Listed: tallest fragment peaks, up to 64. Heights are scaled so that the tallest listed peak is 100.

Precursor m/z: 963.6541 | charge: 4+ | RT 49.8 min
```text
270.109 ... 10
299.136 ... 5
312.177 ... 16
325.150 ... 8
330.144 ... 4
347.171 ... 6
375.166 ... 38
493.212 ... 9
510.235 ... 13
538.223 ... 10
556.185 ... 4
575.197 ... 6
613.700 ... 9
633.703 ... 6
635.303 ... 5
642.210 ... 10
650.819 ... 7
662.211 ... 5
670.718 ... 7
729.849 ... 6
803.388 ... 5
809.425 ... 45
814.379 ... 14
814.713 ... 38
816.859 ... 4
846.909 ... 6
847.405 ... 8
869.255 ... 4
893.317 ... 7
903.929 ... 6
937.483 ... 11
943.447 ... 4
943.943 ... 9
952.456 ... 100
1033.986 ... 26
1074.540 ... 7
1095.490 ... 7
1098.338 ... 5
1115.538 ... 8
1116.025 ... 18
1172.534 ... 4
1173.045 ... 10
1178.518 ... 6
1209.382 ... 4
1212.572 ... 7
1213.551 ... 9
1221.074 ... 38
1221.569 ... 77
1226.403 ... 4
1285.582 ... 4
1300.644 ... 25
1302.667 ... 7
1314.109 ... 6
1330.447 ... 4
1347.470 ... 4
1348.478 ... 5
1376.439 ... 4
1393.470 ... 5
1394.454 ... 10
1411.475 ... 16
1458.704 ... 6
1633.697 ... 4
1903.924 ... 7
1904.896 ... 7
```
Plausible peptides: {"DGPMC[Propionamide]M[Oxidation]M[Oxidation]DNQGGAPNYYPNSFSAPEHQPSALEHR": "leaning", "DGPM[Oxidation]C[Propionamide]MM[Oxidation]DNQGGAPNYYPNSFSAPEHQPSALEHR": "doubtful", "DGPM[Oxidation]C[Propionamide]M[Oxidation]MDNQGGAPNYYPNSFSAPEHQPSALEHR": "doubtful"}
Same sequence; the site is what is uncertain.
Source protein: Catalase (CAT, P00432)
Species: Bos taurus
Interpreted peaks (best match):
m/z 270.109: b3
m/z 299.136: int(PNS)
m/z 312.177: y2
m/z 375.166: int(PNY)
m/z 575.197: b5
m/z 635.303: y17+++
m/z 650.819: y11++
m/z 729.849: y13++
m/z 803.388: y14++
m/z 809.425: y7
m/z 814.379: y21+++
m/z 814.713: y21+++ 13C
m/z 846.909: y15++
m/z 847.405: y15++ 13C
m/z 869.255: b7
m/z 903.929: y16++
m/z 937.483: y8
m/z 943.447: y17-H2O++
m/z 943.943: y17-NH3++
m/z 952.456: y17++
m/z 1033.986: y18++
m/z 1074.540: y9
m/z 1098.338: b9
m/z 1115.538: y19++
m/z 1172.534: y20++
m/z 1173.045: y20++ 13C
m/z 1209.382: b10-NH3
m/z 1212.572: y21-NH3++
m/z 1221.074: y21++
m/z 1221.569: y21++ 13C
m/z 1226.403: b10
m/z 1300.644: y11
m/z 1347.470: b13-CH4SO
m/z 1348.478: b13-CH4SO 13C
m/z 1393.470: b13-H2O
m/z 1394.454: b13-NH3
m/z 1411.475: b13
m/z 1458.704: y13
m/z 1903.924: y17

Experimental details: The sample was taken from Bos taurus. Conditions of this sample: strain: German Holstein; material: kidney cortex and medulla; medium: total mixed ration, 15% crude protein. The protease here was trypsin. Source instrument: Q Exactive HF.